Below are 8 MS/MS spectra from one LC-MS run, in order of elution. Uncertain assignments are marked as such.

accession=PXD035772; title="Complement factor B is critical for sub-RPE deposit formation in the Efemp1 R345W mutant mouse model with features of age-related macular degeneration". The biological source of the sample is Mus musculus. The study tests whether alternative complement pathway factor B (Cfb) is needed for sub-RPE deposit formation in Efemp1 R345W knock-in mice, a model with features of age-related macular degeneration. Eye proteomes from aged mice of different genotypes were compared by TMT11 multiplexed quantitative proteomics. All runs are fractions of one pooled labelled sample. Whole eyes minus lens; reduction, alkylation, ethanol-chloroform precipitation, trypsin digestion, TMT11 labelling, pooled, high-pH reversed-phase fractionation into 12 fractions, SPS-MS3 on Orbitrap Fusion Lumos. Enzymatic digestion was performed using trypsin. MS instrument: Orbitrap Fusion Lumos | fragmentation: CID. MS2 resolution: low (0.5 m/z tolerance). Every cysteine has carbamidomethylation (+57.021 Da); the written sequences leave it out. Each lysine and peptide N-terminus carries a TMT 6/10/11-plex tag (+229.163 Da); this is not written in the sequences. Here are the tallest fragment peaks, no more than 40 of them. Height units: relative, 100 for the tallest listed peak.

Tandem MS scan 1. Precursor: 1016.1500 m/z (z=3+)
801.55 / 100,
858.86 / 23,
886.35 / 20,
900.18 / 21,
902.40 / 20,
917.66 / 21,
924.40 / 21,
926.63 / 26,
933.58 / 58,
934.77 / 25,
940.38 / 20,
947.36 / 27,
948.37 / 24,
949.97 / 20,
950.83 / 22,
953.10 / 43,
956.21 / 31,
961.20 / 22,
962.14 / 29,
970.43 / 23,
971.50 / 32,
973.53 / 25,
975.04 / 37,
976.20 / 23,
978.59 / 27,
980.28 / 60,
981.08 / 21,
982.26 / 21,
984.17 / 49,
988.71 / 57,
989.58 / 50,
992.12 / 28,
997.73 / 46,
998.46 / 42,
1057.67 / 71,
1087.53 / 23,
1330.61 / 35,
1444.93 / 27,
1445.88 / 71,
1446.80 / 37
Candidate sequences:
1. AQGGQASEEGADRN(deam)GGPGEDAAEGQTK | 0.35
Observed mass: 3045.428 Da
What each peak is: 801.55 (b14++), 858.86 (y15++ or b16++), 926.63 (b18-H2O++), 933.58 (y7), 934.77 (y7 isotope), 980.28 (y18++), 1057.67 (b20++), 1087.53 (b9), 1330.61 (b12), 1445.88 (y13), 1446.80 (y13 isotope)

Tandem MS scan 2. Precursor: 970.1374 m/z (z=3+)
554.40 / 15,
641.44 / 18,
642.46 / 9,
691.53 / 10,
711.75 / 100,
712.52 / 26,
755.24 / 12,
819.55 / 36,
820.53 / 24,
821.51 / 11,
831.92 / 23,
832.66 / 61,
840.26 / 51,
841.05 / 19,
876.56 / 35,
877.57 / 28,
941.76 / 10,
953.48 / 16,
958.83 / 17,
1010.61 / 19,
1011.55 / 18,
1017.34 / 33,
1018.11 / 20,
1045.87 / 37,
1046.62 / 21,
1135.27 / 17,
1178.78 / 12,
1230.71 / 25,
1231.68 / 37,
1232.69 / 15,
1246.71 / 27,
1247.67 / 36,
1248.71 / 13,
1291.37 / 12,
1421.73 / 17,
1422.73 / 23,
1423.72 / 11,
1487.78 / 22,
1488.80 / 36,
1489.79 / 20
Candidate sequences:
1. GFSGLQGPP(ox)GSP(ox)GSPGEQGPSGASGPAGPR | 0.35
Observed mass: 2907.390 Da
What each peak is: 554.40 (y6), 641.44 (y7), 642.46 (y7 isotope), 691.53 (b5), 711.75 (y16++), 755.24 (y17++), 819.55 (b6), 820.53 (b6 isotope), 840.26 (y19++), 876.56 (b7), 953.48 (y11), 1010.61 (y12), 1017.34 (y23++), 1045.87 (y24++), 1230.71 (b11), 1421.73 (y16), 1487.78 (b14)

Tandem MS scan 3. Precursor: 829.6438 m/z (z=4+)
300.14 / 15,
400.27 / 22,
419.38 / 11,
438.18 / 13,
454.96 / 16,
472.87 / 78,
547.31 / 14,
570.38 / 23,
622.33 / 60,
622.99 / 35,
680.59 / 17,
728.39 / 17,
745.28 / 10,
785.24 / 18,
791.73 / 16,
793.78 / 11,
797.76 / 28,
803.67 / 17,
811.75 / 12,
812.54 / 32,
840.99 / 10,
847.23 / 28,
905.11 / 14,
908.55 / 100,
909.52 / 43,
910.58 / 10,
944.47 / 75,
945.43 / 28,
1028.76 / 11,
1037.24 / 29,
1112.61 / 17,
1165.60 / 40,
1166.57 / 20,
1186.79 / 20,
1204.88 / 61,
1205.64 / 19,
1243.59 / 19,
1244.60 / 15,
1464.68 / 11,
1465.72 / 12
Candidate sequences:
1. GLP(ox)GPP(ox)GAP(ox)GPQGFQGPPGEP(ox)GEP(ox)GGSGPM(ox)GPR | 0.20
2. GLP(ox)GPP(ox)GAP(ox)GPQGFQGPPGEP(ox)GEP(ox)GGSGP(ox)MGPR | 0.05
3. GLP(ox)GPP(ox)GAP(ox)GPQGFQGPPGEP(ox)GEP(ox)GGSGPMGP(ox)R | 0.05
Localization is not certain.
Observed mass: 3314.546 Da
What each peak is for the leading candidate: 400.27 (b2), 419.38 (b7++), 454.96 (b8++), 472.87 (y10++), 570.38 (b4), 622.33 (y13++), 812.54 (y17++), 840.99 (y18++), 847.23 (b16++), 905.11 (y19++), 908.55 (b8), 909.52 (b8 isotope), 944.47 (y10), 945.43 (y10 isotope), 1037.24 (b20++), 1112.61 (y12-H2O), 1186.79 (b23++), 1204.88 (y25++), 1243.59 (y13), 1244.60 (y13 isotope)

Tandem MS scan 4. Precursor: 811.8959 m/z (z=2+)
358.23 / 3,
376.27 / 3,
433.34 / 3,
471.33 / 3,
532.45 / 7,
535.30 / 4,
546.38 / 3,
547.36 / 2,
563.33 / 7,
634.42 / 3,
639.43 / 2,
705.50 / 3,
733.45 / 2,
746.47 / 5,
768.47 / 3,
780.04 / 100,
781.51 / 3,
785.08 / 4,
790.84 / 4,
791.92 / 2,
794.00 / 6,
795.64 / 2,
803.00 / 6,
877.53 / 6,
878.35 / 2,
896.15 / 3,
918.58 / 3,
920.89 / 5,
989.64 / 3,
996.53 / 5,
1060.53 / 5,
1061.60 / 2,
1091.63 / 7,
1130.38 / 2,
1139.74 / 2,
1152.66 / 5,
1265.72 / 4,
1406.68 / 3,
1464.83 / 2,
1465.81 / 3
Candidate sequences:
1. EACMREAEELR | 0.15
2. EGFP(ox)GPP(ox)GFM(ox)GPR | 0.10
Different peptides fit this precursor.
Observed mass: 1621.777 Da
What each peak is for the leading candidate: 546.38 (y4), 746.47 (y6), 803.00 (p-H2O++), 877.53 (b5), 878.35 (b5 isotope), 1060.53 (b7-NH3), 1061.60 (b7-NH3 isotope)

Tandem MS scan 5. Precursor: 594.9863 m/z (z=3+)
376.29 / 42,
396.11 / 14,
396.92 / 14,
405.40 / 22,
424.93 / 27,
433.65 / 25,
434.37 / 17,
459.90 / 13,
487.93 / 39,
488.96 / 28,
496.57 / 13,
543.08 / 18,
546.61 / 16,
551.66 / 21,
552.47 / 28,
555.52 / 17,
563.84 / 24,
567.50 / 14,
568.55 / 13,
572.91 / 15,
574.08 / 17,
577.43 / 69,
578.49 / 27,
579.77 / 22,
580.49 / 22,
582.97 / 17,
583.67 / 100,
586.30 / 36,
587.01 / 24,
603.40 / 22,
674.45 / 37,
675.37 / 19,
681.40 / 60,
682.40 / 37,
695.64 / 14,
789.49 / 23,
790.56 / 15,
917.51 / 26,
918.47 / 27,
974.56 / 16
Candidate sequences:
1. M(ox)LLADQGQSW(diox)K | 0.90
Precursor mass error: -0.9 ppm
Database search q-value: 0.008
Observed mass: 1781.937 Da
What each peak is: 376.29 (y1), 405.40 (y4++), 424.93 (y5-H2O++), 433.65 (y5++), 487.93 (b7++), 555.52 (y7++), 586.30 (b9-H2O++), 603.40 (b3), 674.45 (b4), 675.37 (b4 isotope), 681.40 (y3), 789.49 (b5), 790.56 (b5 isotope), 917.51 (b6), 974.56 (b7)

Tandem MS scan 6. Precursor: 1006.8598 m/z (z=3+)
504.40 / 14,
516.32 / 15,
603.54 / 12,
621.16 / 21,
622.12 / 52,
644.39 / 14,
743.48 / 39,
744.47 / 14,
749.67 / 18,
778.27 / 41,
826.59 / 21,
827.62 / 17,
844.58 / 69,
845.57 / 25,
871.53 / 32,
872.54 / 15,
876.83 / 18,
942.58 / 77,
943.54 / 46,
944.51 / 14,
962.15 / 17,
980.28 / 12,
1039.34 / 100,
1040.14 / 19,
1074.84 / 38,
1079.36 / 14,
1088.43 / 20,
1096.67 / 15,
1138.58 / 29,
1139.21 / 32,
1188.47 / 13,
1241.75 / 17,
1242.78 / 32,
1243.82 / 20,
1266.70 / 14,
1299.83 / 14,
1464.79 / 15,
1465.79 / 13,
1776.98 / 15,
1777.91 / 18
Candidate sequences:
1. GNDGAVGAAGPP(ox)GPTGPTGPPGFP(ox)GAVGAK | 0.40
Observed mass: 3017.558 Da
What each peak is: 504.40 (y3), 516.32 (b3), 603.54 (y4), 622.12 (y11++), 644.39 (b5), 743.48 (b6), 744.47 (b6 isotope), 749.67 (y14++), 778.27 (y15++), 826.59 (y7-H2O), 844.58 (y7), 845.57 (y7 isotope), 871.53 (b8), 872.54 (b8 isotope), 876.83 (y17++), 942.58 (b9), 943.54 (b9 isotope), 962.15 (y19++), 1039.34 (y21++), 1074.84 (y22++), 1079.36 (b23-H2O++), 1088.43 (b23++), 1096.67 (b11), 1138.58 (y24++), 1188.47 (y25++), 1242.78 (y11), 1243.82 (y11 isotope), 1266.70 (b13), 1299.83 (y12), 1464.79 (b15), 1465.79 (b15 isotope), 1776.98 (b19), 1777.91 (b19 isotope)

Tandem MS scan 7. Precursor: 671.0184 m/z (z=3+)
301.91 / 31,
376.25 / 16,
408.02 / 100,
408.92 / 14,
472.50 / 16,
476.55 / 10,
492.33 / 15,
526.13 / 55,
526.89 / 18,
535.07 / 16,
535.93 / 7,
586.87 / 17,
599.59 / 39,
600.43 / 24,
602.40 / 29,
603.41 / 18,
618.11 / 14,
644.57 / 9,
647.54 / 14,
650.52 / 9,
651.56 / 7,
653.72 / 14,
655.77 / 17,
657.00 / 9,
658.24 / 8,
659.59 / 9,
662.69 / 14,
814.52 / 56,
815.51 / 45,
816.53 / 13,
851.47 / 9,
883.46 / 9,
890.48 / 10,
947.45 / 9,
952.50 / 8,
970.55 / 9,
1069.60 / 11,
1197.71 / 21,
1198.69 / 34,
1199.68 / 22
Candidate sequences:
1. YLW(kyn)DASVEPDPEK | 0.85
Precursor mass error: -0.9 ppm
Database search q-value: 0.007
Observed mass: 2010.033 Da
What each peak is: 301.91 (y3++), 376.25 (y1), 408.02 (y5++), 472.50 (y6++), 476.55 (b6-H2O++), 526.13 (b7-H2O++), 535.07 (b7++), 599.59 (b8++), 602.40 (y3), 814.52 (y5), 952.50 (b6-NH3), 1197.71 (b8)

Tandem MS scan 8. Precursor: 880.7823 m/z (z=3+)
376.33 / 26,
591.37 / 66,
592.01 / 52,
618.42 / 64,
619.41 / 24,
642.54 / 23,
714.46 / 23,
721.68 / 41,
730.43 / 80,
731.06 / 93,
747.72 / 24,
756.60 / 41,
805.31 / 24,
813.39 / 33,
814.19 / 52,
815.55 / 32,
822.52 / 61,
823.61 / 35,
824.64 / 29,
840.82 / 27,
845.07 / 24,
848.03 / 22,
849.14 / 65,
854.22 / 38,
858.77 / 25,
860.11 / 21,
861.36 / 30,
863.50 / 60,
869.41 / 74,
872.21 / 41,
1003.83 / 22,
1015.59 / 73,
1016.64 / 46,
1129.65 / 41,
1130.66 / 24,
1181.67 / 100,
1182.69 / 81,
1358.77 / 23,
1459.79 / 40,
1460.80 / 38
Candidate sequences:
1. IGGDAATTVN(deam)NNTPDFGFGGQK | 0.35
2. IGGDAATTVNNN(deam)TPDFGFGGQK | 0.30
3. IGGDAATTVNN(deam)NTPDFGFGGQK | 0.25
Localization is not certain.
Observed mass: 2639.325 Da
What each peak is for the leading candidate: 376.33 (y1), 591.37 (y9++), 618.42 (y4), 619.41 (y4 isotope), 714.46 (b6), 721.68 (b13-H2O++), 730.43 (b13++), 813.39 (y13++), 815.55 (b7), 822.52 (y6), 823.61 (y6 isotope), 1015.59 (b9), 1016.64 (b9 isotope), 1181.67 (y9), 1182.69 (y9 isotope), 1358.77 (b12), 1459.79 (b13), 1460.80 (b13 isotope)